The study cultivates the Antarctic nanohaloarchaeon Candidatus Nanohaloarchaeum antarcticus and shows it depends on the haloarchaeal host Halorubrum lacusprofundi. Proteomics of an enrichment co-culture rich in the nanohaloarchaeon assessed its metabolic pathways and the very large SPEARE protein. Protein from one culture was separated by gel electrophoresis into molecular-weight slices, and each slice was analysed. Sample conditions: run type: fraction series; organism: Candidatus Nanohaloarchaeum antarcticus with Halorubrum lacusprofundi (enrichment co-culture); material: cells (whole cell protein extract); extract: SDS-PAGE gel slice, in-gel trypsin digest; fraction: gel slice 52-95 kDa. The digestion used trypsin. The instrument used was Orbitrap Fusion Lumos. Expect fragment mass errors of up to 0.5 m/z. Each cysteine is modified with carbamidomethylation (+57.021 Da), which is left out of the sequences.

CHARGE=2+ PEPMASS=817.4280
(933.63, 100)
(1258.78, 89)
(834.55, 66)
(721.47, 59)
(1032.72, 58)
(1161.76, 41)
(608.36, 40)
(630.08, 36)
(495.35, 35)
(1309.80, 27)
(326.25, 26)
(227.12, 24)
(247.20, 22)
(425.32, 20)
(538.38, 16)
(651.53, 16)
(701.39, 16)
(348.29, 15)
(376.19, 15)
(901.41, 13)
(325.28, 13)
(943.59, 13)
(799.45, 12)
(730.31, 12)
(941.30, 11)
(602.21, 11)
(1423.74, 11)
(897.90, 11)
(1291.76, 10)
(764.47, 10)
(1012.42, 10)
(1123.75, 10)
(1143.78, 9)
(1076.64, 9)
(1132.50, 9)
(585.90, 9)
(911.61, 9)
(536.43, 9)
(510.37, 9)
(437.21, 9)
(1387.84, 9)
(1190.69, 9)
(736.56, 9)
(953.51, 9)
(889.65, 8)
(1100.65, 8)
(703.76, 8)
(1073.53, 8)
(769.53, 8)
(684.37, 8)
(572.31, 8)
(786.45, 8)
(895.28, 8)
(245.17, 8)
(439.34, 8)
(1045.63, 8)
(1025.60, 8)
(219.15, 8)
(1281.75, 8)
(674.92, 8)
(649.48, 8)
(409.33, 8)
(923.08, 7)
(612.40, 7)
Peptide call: MDEPEVVILLFGSGK
Match confidence: 0.99
PTMs: none
Monoisotopic mass: 1632.8433 Da
Matched intensity: 56%
Bond coverage: 10 of 14
Precursor neutral mass: 1632.841 Da
Explained peaks: 219.15 is a2, 247.20 is b2, 348.29 is y4, 376.19 is b3, 495.35 is y5, 602.21 is b5, 608.36 is y6, 630.08 is y12++, 684.37 is b6-NH3, 701.39 is b6, 721.47 is y7, 834.55 is y8, 933.63 is y9, 1032.72 is y10, 1143.78 is y11-H2O, 1161.76 is y11, 1258.78 is y12, 1387.84 is y13